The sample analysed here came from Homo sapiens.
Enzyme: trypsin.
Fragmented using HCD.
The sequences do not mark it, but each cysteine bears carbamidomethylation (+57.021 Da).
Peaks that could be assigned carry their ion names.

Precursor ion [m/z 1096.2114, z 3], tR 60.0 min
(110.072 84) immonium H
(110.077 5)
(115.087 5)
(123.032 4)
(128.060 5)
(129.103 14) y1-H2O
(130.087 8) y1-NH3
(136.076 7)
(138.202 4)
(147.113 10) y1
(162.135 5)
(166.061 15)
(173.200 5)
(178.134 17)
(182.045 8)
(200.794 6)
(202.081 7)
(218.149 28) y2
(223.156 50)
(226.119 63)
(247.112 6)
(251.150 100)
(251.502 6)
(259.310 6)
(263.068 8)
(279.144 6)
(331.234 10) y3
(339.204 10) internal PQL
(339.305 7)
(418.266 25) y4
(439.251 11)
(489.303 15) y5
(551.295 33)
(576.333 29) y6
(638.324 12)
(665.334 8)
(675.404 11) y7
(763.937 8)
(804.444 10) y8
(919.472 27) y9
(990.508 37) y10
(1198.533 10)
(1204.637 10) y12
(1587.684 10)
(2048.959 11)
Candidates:
1. (+43.01)-HLSNVSSTGSIDMVDSPQLATLADEVSASLAK	very likely
Theoretical neutral mass: 3285.6035 Da
Explained intensity: 42%
Cleavages seen: 11 of 31
Stretches of unproven order: H1-A20, T21-L22